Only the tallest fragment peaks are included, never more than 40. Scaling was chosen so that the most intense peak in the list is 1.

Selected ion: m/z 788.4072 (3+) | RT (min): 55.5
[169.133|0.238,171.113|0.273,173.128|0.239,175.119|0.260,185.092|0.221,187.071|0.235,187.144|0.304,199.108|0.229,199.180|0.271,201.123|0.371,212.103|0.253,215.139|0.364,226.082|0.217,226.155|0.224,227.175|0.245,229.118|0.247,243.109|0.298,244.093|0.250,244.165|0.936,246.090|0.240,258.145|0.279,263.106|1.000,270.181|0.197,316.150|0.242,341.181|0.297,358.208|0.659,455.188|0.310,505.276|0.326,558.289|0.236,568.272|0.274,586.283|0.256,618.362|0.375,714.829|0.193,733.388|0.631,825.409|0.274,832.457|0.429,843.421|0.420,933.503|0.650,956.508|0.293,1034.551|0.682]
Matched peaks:
y2	244.17
y3	358.21
y4	505.28
y5	618.36
y6	733.39
y7	832.46
y8	933.50
y9	1034.55
b7	586.28
b10	843.42
b11	956.51
y2-H2O	226.16
y3-NH3	341.18
b6-H2O	455.19
b7-H2O	568.27
b10-H2O	825.41
a7	558.29
internal GI	171.11
internal TV-CO	173.13
internal GE	187.07
internal IT-CO	187.14
internal TV	201.12
internal NP	212.10
internal IT	215.14
internal GEG-H2O	226.08
internal DL	229.12
internal NQ	243.11
internal GEG	244.09
internal MN	246.09
internal TGV	258.15
internal GVI	270.18
internal TVD	316.15
Peptide candidates:
* TGEGAGITGVIMNQTTVDLFNPK (confidence 0.99)
Elemental formula: C102H167N27O35S
Calculated monoisotopic mass: 2362.1839 Da
Explained intensity: 81%
Source protein: RNA methyltransferase, TrmH family (RIL182_01124, C7G6D1)
Organism: Roseburia intestinalis

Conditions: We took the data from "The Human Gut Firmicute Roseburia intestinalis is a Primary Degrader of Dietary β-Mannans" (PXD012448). The sample derives from Roseburia intestinalis L1-82. The digest was prepared with trypsin. Precursors were fragmented using HCD; instrument: Q Exactive.